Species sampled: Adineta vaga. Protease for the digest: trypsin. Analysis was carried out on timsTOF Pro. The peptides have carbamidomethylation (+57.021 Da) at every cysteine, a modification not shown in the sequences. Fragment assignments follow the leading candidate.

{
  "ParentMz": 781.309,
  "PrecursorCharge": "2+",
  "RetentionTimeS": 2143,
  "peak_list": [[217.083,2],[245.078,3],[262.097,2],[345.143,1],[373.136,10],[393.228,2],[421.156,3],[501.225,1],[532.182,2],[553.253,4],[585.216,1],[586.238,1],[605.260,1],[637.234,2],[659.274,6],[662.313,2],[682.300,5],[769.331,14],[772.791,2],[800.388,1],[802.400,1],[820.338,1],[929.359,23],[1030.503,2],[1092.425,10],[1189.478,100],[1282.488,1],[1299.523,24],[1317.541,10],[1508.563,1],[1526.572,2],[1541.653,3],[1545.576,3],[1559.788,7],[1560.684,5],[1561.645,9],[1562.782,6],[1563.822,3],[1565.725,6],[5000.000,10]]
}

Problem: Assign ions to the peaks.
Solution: y3 393.228, y4 553.253, y5 682.300, y6 769.331, y7 929.359, y8 1092.425, y9 1189.478, y10 1317.541, y10(2+) 659.274, b2 245.078, b3 373.136, y9-18(2+) 586.238, y10-18 1299.523, a2 217.083, a3 345.143, precursor-17(2+) 772.791, internal-PYC 421.156, internal-PYCSE 637.234

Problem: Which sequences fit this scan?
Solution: DEQPYCSECFAR
Posterior probability: 99%

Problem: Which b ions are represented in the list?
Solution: b2 and b3.

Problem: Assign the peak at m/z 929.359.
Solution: Identity of m/z 929.359: y7 - the last 7 residues (CSECFAR), charge 1+.

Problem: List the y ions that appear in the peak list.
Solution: y3, y4, y5, y6, y7, y8, y9 and y10.